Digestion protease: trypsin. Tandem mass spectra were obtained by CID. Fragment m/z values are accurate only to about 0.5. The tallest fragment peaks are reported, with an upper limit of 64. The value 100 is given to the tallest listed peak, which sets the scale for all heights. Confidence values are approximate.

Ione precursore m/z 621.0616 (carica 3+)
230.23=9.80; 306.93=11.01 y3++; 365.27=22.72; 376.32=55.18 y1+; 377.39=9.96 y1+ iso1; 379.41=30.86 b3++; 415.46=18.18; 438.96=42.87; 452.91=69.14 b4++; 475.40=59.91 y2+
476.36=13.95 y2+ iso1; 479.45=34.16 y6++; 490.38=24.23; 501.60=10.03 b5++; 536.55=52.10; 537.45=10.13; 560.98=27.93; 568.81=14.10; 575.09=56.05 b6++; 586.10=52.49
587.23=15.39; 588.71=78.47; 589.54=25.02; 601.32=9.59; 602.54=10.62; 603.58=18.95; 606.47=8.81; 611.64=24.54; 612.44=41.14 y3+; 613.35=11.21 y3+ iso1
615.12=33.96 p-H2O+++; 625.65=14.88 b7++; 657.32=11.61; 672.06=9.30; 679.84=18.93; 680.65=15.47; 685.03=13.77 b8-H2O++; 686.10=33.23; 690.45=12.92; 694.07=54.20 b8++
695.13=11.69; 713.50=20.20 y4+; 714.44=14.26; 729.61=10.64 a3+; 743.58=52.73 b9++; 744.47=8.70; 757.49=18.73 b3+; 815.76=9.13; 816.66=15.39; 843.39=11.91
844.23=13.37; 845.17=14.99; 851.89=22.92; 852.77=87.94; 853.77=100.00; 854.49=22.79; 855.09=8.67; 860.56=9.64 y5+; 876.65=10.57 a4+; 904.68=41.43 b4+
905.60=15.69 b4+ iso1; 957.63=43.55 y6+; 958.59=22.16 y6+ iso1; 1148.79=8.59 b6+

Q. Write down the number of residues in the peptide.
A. Residues: 10.

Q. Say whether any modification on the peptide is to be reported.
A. Yes, record a TMT 6/10/11-plex tag on the N-terminus, a TMT 6/10/11-plex tag on K1 and a TMT 6/10/11-plex tag on K10.

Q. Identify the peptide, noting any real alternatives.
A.
#1 (tmt)-K(tmt)GLFPFTHVK(tmt) - 99%

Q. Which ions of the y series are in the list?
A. y1, y2, y3, y4, y5 and y6.